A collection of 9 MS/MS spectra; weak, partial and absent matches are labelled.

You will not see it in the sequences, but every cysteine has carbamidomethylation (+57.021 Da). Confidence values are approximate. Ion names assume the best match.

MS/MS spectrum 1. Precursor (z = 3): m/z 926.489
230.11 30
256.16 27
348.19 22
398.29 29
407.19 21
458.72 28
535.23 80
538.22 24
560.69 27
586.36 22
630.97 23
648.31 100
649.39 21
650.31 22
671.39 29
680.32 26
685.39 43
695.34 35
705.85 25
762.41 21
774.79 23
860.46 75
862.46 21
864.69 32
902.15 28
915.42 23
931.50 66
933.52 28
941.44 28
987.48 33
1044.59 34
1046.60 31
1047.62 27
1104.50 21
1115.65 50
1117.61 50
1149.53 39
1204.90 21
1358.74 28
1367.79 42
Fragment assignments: y4 (535.23), y5 +L (648.31), y7 +VI (860.46), y8 +A (931.50), y9 +L (1044.59), b3 +VFT (348.19), b9 (915.42), b11 +AY (1149.53)
Proposed sequence: VFTPGQGNNAYIFPGVALAVILCEAR [0.90]

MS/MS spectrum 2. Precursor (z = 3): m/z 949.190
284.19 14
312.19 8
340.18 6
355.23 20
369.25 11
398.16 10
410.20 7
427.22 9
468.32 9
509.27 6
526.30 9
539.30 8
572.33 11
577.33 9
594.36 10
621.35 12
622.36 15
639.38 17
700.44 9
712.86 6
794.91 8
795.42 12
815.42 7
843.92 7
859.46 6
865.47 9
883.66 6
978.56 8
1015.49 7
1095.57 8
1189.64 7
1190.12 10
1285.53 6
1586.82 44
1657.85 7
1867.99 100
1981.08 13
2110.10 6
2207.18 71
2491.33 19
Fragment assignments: y5 (572.33), y6 +K (700.44), y15 (1586.82), y16 +A (1657.85), y18 +PL (1867.99), y19 +I (1981.08), y20 +E (2110.10), y21 +P (2207.18), y23++ +GN (1189.64), y24 +I (2491.33), b3 +LVA (284.19), b4 +A (355.23), b5 +I (468.32), b7 +GN (639.38), b9 +PE (865.47), b10 +I (978.56), y21-NH3++ (1095.57), b7-NH3 (622.36), int. PEI (340.18)
Proposed sequence: LVAAIGNPEIPLAPGSGTINMEKPQSIK [0.90]

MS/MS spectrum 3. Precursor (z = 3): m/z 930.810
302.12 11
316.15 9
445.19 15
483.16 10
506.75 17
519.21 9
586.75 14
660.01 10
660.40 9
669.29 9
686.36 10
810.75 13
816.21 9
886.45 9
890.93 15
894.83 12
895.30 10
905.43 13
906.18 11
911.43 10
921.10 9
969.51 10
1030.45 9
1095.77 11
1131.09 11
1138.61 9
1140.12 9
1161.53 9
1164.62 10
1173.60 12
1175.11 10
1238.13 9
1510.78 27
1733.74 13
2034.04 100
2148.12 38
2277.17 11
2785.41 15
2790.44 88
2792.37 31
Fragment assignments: y12++ (686.36), y18 (2034.04), y21++ +AQI (1173.60), y22++ +E (1238.13), b3 +DVT (316.15), b4 +E (445.19), b10 (1030.45), y21-H2O++ (1164.62)
Proposed sequence: DVTEAQIGDTLYLHNHPVEPLPGFK [0.60]

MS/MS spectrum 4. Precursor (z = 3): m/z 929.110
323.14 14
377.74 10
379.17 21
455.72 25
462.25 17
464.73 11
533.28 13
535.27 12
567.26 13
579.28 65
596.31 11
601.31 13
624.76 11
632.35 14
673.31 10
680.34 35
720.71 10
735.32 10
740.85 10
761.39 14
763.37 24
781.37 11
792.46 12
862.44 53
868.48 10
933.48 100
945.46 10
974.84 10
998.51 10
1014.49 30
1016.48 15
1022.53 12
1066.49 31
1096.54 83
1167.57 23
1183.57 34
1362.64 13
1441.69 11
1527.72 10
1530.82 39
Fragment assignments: y3 +WTR (462.25), y4 +A (533.28), y5 +V (632.35), y6 +E (761.39), y7 +T (862.44), y8 +A (933.48), y9 +Y (1096.54), y10 +A (1167.57), b6 (579.28), b7 +T (680.34), b8 +T (781.37), b9++ +F (464.73), b13++ (673.31), b8-H2O (763.37), b9-H2O++ (455.72)
Proposed sequence: DHAIAATTFSCVACLAYATEVAWTR [0.99]

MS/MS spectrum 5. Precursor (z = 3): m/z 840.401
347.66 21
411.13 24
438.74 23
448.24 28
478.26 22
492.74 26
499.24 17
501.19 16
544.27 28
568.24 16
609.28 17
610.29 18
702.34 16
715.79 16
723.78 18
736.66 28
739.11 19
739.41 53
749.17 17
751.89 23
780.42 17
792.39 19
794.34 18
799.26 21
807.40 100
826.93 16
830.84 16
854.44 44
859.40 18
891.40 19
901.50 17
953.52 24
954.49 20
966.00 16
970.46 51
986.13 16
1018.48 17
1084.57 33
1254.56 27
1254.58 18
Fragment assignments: y6 (739.41), y7 +D (854.44), y8 +V (953.52), y9 +M (1084.57), b6++ (347.66), b7 +I (807.40), b8 +Y (970.46), y12-H2O++ (702.34), y17-H2O++ (1018.48), b11-H2O (1254.58)
Proposed sequence: NHVDLDIYQSSYMVDYKPFGK [0.90]

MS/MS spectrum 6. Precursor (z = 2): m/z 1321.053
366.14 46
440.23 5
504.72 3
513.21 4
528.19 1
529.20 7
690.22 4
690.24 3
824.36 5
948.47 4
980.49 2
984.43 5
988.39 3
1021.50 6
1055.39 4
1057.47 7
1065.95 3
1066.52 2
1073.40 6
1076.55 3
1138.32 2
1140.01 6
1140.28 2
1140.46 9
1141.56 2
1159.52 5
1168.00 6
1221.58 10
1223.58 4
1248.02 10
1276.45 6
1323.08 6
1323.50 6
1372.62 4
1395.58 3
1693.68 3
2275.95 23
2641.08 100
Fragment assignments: y21 (2275.95), b3 +YSD (366.14), precursor (2641.08)
Proposed sequence: YSDGWCEGVSSEGTGFFPGNYVEP [0.60]

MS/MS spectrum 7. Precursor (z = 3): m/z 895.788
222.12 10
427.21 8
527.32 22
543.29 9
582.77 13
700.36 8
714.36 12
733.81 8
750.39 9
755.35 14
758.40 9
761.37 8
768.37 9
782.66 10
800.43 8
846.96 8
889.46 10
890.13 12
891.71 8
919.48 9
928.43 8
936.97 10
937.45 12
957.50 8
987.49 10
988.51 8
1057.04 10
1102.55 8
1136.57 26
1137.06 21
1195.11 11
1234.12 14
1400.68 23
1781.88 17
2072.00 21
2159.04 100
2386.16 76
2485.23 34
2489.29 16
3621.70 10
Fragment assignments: y7 (768.37), y18 (2072.00), y19 +S (2159.04), y20++ +I (1136.57), y21 +N (2386.16), y22 +V (2485.23), b5 (527.32), y22-H2O++ (1234.12)
Proposed sequence: TVVNISSLCALQPYKGWGLYCAGK [0.90]

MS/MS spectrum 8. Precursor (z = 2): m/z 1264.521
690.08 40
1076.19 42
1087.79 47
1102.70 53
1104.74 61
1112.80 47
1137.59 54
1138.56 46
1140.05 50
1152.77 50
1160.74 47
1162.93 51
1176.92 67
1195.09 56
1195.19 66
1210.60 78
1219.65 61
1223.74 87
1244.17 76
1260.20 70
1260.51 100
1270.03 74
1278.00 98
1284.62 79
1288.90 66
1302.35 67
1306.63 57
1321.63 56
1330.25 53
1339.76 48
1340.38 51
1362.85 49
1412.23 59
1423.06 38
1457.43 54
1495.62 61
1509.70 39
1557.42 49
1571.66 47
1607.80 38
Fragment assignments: b11 (1260.51)
Proposed sequence: AEAM[+15.9949]LQANHYDMDMIRDCAEK [0.35] / AEAMLQANHYDM[+15.9949]DMIRDCAEK [0.20]

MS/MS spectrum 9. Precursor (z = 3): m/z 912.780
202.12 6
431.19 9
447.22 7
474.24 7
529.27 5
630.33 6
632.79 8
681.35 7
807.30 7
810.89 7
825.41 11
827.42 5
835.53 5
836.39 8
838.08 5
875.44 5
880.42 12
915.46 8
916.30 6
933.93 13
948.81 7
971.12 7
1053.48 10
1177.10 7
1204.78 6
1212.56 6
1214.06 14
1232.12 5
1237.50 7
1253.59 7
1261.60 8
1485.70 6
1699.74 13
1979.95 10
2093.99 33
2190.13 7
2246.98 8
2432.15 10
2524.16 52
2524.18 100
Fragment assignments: y10 (1261.60), y12 +HS (1485.70), y15++ +YFA (933.93), y16 +I (1979.95), y17 +N (2093.99), y20++ +GFE (1214.06), y21 +P (2524.18), y21-H2O++ (1253.59)
Proposed sequence: VLPGFENIYFAHSSWYTYAAMLR [0.90]

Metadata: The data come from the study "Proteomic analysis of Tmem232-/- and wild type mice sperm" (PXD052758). organism=Mus musculus. The proteins had been digested by trypsin. Instrument | timsTOF Pro. Where isotope peaks gave a fragment's charge, it was converted to its singly charged m/z.